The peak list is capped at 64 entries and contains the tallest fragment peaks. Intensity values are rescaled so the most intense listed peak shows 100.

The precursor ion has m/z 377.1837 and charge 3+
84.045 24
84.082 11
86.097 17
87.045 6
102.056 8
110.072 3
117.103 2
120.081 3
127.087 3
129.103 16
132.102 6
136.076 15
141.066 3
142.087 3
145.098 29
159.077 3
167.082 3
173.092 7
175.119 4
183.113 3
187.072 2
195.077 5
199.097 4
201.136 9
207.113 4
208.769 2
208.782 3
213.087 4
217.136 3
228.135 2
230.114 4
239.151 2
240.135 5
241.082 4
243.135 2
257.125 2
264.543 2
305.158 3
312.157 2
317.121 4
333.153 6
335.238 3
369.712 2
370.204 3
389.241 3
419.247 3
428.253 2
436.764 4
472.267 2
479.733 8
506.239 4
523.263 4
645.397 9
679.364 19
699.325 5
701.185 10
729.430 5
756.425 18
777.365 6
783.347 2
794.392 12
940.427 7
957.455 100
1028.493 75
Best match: TAYDRAYNR
Confidence in the match: secure
Molecular formula: C48H72N16O16
Precursor mass error: -1.7 ppm
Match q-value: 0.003
Protein match: Sushi repeat-containing protein SRPX2 (SRPX2, O60687)
Protein positions: 242-250
Neutral mass: 1128.529 Da
Order taken from the database: A6-N8
Fragment ions: 136.076 is imm Y, 145.098 is a2, 173.092 is b2, 175.119 is y1, 506.239 is y4-NH3, 523.263 is y4, 679.364 is y5, 777.365 is y6-NH3, 794.392 is y6, 940.427 is y7-NH3, 957.455 is y7, 1028.493 is y8

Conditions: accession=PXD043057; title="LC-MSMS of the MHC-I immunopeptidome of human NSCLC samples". The sample derives from Homo sapiens. Experimental condition: material: lung tumor tissue; clinical group: non-small cell lung carcinoma; extract: MHC class I immunoprecipitation (W6/32), eluted peptides. Take into account that no protease digestion was applied to these peptides. The mass spectrometer was orbitrap.